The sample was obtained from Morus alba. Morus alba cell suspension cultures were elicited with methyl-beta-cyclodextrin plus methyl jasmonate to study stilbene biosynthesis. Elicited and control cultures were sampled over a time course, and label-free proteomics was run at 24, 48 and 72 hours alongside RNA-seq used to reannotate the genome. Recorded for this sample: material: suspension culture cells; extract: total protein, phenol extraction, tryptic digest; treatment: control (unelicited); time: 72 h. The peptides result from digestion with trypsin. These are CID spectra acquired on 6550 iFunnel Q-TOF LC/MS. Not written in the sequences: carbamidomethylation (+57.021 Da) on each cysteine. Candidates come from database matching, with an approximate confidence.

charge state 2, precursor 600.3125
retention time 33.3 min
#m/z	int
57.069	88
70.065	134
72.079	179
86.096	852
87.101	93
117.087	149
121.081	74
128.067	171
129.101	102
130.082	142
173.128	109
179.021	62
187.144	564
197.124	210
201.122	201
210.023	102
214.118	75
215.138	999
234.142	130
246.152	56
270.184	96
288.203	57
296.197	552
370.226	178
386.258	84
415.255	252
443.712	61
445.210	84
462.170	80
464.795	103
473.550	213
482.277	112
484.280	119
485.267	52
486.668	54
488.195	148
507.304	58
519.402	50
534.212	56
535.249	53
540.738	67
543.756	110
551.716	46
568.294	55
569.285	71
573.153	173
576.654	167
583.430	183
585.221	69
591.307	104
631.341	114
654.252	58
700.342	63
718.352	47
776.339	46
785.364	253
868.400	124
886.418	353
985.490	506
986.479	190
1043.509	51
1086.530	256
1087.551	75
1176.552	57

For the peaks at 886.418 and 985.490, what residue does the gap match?
The gap comes to 99.072. The residue that fits is valine (V), residue mass 99.068.

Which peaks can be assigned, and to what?
234.142	y2 +SK
569.285	y5 +STF
785.364	y7 +SE
886.418	y8 +T
443.712	y8++
985.490	y9 +V
1086.530	y10 +T
215.138	b2 +IT
415.255	b4 +VT
631.341	b6 +SE
718.352	b7 +S
129.101	y1-H2O
868.400	y8-H2O
535.249	y10-NH3++
296.197	b3-H2O
484.280	b5-H2O
700.342	b7-H2O
187.144	a2
591.307	precursor-H2O++
173.128	int TV-CO
201.122	int TV
72.079	immonium V
86.096	immonium L/I

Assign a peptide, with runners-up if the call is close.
{"ITVTSESTFSK": "almost certain, 99%"}

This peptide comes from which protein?
Large ribosomal subunit protein eL22 (L484_000548, W9QTY3, Morus notabilis), residues 66 to 76.